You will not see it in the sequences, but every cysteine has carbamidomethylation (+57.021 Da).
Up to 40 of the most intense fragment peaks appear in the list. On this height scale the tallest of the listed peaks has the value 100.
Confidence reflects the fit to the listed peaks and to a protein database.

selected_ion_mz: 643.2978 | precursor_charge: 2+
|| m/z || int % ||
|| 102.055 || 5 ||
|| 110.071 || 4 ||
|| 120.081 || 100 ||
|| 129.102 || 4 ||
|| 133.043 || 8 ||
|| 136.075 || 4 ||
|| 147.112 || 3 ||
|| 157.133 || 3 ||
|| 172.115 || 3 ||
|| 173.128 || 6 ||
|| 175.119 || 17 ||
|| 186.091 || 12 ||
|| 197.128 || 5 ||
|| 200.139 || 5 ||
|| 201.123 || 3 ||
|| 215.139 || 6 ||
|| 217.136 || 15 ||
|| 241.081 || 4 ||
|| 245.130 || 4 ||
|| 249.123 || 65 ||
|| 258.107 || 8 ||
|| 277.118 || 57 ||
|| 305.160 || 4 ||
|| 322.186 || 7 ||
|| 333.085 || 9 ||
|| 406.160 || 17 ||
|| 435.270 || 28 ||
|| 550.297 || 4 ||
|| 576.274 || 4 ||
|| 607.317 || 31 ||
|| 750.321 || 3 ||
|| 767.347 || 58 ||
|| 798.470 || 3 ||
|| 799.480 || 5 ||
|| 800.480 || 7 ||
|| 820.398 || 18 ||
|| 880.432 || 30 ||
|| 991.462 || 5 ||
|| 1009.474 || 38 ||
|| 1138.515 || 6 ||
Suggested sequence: FEELCGDLFR
Est. probability: 99%
Other candidates: none
Modifications: only the fixed ones
Calculated mass: 1284.5809 Da
Explained intensity: 79%
Cleavages seen: 9 of 9
Residues whose order the peaks leave open: none
Peak identities:
Imm-E	102.055
Imm-F	120.081
Imm-C(cam)	133.043
y1+	175.119
a2+	249.123
b2+	277.118
y2-NH3+	305.160
y2+	322.186
internal CGD	333.085
b3+	406.160
y3+	435.270
y4+	550.297
y5+	607.317
y6-NH3+	750.321
y6+	767.347
y7+	880.432
y8-H2O+	991.462
y8+	1009.474
y9+	1138.515

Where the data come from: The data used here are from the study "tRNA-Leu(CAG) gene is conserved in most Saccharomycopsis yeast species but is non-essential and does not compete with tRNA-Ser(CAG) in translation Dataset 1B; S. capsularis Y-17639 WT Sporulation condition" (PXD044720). The sample was prepared from Saccharomycopsis capsularis. Peptides were generated by digestion with trypsin. The spectra were recorded on Q Exactive. Fragment m/z values are singly charged equivalents where a charge could be assigned, and as recorded otherwise.